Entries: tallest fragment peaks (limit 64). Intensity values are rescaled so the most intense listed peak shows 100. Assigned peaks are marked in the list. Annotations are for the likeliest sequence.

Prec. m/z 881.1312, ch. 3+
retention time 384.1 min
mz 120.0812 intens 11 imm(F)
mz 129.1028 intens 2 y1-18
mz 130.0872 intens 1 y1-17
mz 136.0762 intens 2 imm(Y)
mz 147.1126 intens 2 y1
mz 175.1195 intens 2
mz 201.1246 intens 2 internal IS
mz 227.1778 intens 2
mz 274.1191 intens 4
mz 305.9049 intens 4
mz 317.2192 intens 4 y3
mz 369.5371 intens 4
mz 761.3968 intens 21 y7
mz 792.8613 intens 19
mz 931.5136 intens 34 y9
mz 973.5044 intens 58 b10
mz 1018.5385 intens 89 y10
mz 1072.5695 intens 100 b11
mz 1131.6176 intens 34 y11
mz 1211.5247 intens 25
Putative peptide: APLGIGEYTAVFSGFISGIDSELAVK - 90%
Modifications: none
Theoretical neutral mass: 2640.3687 Da
Explained intensity: 86%
Bonds covered: 8 of 25

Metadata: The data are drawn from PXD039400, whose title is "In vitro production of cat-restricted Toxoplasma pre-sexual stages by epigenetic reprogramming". The study's record names Homo sapiens and Toxoplasma gondii RH. The proteins were cleaved with trypsin. Which instrument? Q Exactive HF.